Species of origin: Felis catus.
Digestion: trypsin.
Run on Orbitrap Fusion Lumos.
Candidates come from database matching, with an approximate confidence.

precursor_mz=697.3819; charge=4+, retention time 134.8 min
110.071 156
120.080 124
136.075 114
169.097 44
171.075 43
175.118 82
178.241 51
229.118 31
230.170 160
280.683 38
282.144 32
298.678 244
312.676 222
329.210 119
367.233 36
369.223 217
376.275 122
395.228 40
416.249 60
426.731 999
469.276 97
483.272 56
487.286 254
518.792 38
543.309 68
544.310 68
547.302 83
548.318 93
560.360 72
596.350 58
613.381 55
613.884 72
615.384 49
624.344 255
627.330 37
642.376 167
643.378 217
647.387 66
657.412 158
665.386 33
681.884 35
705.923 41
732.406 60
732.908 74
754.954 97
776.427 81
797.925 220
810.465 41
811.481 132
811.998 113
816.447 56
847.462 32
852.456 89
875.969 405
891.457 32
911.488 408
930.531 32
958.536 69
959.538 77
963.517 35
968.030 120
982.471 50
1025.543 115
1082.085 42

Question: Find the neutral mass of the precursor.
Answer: The expression (m/z − 1.00728) × 4 evaluates to 2785.498 Da.

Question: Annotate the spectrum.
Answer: 175.118 y1, 548.318 y4, 647.387 y5, 776.427 y6, 891.457 y7, 681.884 y9++, 732.406 y10++, 797.925 y11++, 847.462 y12++, 875.969 y13++, 911.488 y14++, 968.030 y15++, 1025.543 y16++, 1082.085 y17++, 416.249 b1, 487.286 b2, 624.344 b3, 312.676 b3++, 852.456 b5, 426.731 b5++, 483.272 b6++, 518.792 b7++, 547.302 b8++, 469.276 b2-H2O, 596.350 a3, 229.118 internal-LD, 110.071 imm. H, 136.075 imm. Y, 230.170 whole tag, 732.908 y10++ 13C

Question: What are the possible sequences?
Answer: [TMT6plex]-WAHLDIAGVMTNK[TMT6plex]DEVPYLR
Reliability: high

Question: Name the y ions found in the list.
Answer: y1, y4, y5, y6, y7, y9, y10, y11, y12, y13, y14, y15, y16 and y17.

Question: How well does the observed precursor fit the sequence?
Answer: The deviation from the calculated m/z of 697.3821 is -0.2 ppm.